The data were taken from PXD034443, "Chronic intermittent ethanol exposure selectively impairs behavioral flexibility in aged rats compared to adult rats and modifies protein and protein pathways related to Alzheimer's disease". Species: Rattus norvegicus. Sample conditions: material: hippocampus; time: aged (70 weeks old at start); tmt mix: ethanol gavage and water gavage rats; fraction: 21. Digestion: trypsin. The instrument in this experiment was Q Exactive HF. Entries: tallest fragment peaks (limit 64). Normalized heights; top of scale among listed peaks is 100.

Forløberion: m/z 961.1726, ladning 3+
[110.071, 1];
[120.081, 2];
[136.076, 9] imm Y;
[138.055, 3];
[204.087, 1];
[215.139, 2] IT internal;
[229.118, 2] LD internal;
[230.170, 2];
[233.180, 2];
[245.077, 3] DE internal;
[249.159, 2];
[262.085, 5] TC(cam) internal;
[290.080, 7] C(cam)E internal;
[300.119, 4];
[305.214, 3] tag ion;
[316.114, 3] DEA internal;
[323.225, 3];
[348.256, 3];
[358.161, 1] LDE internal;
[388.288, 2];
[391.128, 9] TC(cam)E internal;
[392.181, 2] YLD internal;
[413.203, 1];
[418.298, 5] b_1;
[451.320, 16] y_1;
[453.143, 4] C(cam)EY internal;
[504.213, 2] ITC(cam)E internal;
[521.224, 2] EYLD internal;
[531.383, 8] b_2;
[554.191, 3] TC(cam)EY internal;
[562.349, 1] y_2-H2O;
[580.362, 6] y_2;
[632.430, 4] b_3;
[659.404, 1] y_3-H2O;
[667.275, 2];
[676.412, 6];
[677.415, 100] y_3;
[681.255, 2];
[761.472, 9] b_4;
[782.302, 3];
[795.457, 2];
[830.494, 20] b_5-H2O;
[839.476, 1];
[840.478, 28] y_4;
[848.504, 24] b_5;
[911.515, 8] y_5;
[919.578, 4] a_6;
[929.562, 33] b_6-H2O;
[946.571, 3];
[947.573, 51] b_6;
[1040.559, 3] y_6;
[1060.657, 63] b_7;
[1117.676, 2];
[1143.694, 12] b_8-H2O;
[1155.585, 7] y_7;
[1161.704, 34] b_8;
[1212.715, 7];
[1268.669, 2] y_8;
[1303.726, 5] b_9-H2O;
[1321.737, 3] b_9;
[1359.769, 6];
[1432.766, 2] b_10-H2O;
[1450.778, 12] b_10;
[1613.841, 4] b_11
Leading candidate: (tmtpro)-LITESVITC(cam)EYLDEAYPEK(tmtpro), confident, 99%
PTMs: a TMTpro tag on the N-terminus, carbamidomethylation on C9 and a TMTpro tag on K19 | Formula: C117[13C]14H207N23[15N]4O42S | Calculated monoisotopic mass: 2880.4964 Da | Precursor mass error: -0.1 ppm | Explained intensity: 90% | Neutral mass: 2880.496 Da